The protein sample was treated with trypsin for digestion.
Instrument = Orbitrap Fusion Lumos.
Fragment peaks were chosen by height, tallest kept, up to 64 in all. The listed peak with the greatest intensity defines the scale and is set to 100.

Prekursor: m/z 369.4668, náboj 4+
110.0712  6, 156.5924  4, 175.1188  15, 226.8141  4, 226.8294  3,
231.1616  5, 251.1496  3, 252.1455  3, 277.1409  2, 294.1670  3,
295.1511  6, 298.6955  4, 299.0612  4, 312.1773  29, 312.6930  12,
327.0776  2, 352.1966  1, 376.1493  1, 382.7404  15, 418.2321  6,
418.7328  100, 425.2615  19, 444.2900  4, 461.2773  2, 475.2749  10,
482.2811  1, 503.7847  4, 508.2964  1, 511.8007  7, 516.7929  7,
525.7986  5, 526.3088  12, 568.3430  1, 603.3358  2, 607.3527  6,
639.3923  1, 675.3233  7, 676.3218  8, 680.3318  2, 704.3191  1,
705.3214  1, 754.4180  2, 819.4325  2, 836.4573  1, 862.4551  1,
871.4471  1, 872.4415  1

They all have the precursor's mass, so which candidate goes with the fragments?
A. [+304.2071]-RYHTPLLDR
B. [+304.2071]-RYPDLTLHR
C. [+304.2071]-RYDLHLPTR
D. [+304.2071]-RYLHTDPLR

[+304.2071]-RYPDLTLHR (B). b and y ions matched to peaks: 3 for A, 14 for B, 3 for C and 3 for D.

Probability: 0.99
Fragment matches:
m/z 418.7328: b4^2
m/z 312.1773: y2
m/z 425.2615: y3
m/z 175.1188: y1
m/z 312.6930: b2^2
m/z 526.3088: y4
m/z 475.2749: b5^2
m/z 516.7929: b6-18^2
m/z 295.1511: y2-17
m/z 110.0712: imm H
m/z 607.3527: b2-17
m/z 525.7986: b6^2
m/z 231.1616: b1^2
m/z 156.5924: y2^2
m/z 294.1670: y2-18
m/z 251.1496: internal LH
m/z 252.1455: y6^3
m/z 819.4325: b4-17
m/z 754.4180: y6
m/z 836.4573: b4
m/z 508.2964: y4-18
m/z 376.1493: internal YPD
m/z 639.3923: y5
m/z 352.1966: internal TLH